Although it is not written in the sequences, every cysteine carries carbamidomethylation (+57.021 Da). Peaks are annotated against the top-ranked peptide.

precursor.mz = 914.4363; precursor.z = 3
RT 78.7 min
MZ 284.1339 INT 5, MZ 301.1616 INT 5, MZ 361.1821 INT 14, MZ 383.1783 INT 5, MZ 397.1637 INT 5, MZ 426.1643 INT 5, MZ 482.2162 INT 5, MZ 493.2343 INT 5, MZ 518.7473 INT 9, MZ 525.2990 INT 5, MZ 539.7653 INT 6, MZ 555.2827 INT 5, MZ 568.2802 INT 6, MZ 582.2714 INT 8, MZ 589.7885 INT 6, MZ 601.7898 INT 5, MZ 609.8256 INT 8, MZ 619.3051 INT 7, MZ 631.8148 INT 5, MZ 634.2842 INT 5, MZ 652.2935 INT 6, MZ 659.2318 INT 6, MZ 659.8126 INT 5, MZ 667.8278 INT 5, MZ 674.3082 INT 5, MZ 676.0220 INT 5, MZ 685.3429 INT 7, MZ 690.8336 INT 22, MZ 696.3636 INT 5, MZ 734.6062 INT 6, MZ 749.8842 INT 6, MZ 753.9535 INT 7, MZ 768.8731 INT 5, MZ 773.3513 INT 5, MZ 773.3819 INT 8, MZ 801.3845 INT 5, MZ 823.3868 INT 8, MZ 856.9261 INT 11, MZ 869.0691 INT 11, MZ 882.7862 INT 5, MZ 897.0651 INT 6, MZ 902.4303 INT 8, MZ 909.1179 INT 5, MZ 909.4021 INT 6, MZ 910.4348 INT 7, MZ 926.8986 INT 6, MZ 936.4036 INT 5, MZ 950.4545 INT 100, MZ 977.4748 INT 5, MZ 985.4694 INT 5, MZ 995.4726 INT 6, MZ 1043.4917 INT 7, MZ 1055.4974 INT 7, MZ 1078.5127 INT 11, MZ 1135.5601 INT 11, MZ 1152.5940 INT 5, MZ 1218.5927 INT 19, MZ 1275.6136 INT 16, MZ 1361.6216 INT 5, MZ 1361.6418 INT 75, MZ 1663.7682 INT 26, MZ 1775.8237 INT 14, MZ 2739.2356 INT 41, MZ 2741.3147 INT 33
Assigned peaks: 361.18 = y3 +GER | 950.45 = y8 | 1078.51 = y9 +Q | 539.77 = y9(2+) | 1361.64 = y11 +PW | 397.16 = b3 +CHV | 518.75 = b9(2+) | 1135.56 = b10 +V | 568.28 = b10(2+) | 690.83 = b13(2+) +TGS | 1663.77 = b15 +PW | 995.47 = b18(2+) +QPT | 1218.59 = b11-H2O | 1275.61 = b12-H2O | 823.39 = b15-H2O(2+) | 525.30 = internal PSLLN
Peptide: CHVPSLLNDVTGSPWQPTYDIGER
Match confidence: fairly high
Mods: only the fixed ones
Elemental formula: C120H181N33O39S
Theoretical neutral mass: 2740.2915 Da
Precursor error: -1.6 ppm
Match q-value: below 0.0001
Measured neutral mass: 2740.287 Da
Stretches of unproven order: C1-V3, P4-D9, T11-S13, P14-W15, P17-T18, Y19-I21, G22-R24

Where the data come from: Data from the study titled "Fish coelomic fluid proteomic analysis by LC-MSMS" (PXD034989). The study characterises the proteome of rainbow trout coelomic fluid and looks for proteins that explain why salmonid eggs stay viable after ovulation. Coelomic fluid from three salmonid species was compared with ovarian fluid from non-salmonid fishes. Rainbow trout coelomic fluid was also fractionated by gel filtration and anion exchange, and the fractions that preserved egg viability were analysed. Enzyme: trypsin. Instrument | timsTOF Pro.